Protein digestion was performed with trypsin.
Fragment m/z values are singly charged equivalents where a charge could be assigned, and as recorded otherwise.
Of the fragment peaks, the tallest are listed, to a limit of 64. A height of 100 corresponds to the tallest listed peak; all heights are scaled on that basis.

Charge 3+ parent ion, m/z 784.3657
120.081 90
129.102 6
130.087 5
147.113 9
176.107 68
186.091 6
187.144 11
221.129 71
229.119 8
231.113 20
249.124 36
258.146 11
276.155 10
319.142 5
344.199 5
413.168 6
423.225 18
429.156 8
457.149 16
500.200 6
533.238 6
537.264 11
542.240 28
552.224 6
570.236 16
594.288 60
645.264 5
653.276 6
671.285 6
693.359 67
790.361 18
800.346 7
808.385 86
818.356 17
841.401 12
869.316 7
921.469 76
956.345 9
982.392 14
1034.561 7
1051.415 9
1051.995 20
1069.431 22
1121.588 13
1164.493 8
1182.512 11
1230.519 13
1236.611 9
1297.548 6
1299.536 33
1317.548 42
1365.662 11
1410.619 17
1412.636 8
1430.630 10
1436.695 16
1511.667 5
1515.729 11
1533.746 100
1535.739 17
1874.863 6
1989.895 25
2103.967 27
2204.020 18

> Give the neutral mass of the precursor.
First m/z − 1.00728, then × 3: 2350.075 Da.

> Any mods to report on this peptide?
No, none.

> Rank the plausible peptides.
FTIDCTHPAEDSILDVGNFEK
Confidence: 0.99

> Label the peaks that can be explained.
y1 (147.113), y2 (276.155), y3 (423.225), y4 (537.264), y5 (594.288), y6 (693.359), y7 (808.385), y8 (921.469), y9 (1034.561), y10 (1121.588), y11 (1236.611), y12 (1365.662), y13 (1436.695), y14 (1533.746), y17 (1874.863), y18 (1989.895), y19^2 (1051.995), y20 (2204.020), b2 (249.124), b7 (818.356), b11 (1230.519), b12 (1317.548), b13 (1430.630), y1-H2O (129.102), y1-NH3 (130.087), y2-H2O (258.146), y14-H2O (1515.729), b2-H2O (231.113), b3-H2O (344.199), b7-H2O (800.346), b12-H2O (1299.536), a2 (221.129), a7 (790.361), ID internal (229.119), GNF internal (319.142), PAED internal (413.168), DCTH internal (457.149), PAEDS internal (500.200), immonium F (120.081)

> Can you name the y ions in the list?
y1, y2, y3, y4, y5, y6, y7, y8, y9, y10, y11, y12, y13, y14, y17, y18, y19 and y20.

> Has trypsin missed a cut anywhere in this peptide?
None.

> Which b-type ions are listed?
b2, b7, b11, b12 and b13.

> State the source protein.
Large ribosomal subunit protein eL22 (LOC113495020, A0A7E5VM49, Trichoplusia ni), residues 41 to 61.